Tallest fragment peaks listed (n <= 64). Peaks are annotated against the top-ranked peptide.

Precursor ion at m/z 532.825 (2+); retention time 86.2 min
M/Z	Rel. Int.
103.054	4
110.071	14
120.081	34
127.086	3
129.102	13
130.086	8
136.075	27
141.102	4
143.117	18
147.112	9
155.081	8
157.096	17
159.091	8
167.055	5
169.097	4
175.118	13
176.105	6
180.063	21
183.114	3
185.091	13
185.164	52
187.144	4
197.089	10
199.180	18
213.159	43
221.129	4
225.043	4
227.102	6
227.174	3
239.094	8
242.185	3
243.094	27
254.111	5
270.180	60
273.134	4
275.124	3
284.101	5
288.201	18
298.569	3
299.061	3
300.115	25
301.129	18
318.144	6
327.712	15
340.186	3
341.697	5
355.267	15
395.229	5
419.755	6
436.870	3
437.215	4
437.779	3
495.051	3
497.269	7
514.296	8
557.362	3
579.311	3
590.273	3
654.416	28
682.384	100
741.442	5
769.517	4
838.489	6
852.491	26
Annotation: 175.118 y1; 288.201 y2; 514.296 y4; 682.384 y6; 341.697 y6++; 852.491 y8; 213.159 b2; 270.180 b3; 497.269 y4-NH3; 185.164 a2; 242.185 a3; 129.102 internal VG-CO; 141.102 internal PA-CO; 157.096 internal VG; 169.097 internal PA; 227.102 internal PE; 340.186 internal PEI
ID: LVGIPAPEIR
Confidence: high
PTMs: none
Elemental formula: C49H85N13O13
Calculated mass: 1063.6390 Da
Residues whose order the peaks leave open: L1-V2, P5-A6, P7-E8

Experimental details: Enzyme used for proteolysis: trypsin. Fragmentation was carried out by HCD, with Q Exactive as the instrument.